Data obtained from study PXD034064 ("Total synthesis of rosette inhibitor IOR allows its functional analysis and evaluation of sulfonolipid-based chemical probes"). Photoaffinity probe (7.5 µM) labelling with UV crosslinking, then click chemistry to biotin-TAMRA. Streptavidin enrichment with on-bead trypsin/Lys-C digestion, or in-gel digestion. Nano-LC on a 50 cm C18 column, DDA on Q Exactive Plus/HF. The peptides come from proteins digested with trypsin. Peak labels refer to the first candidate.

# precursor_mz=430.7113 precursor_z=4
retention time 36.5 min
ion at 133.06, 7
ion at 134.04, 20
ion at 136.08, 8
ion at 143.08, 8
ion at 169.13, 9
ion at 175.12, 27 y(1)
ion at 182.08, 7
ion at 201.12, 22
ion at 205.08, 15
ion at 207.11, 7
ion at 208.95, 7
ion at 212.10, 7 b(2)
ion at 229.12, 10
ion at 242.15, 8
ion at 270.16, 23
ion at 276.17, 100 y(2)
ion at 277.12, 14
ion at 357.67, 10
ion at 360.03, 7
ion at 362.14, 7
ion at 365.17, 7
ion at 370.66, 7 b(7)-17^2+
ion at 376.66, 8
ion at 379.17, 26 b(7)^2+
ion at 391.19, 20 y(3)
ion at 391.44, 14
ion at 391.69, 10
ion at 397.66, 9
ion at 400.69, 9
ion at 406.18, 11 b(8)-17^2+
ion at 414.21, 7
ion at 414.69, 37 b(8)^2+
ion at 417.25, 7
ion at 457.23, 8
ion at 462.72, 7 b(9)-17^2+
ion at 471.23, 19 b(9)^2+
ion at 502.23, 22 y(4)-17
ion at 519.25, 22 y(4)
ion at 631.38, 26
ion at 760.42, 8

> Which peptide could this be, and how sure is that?
NPVHN(+0.98)GHALLM(+15.99)QDTR, fairly confident, 85%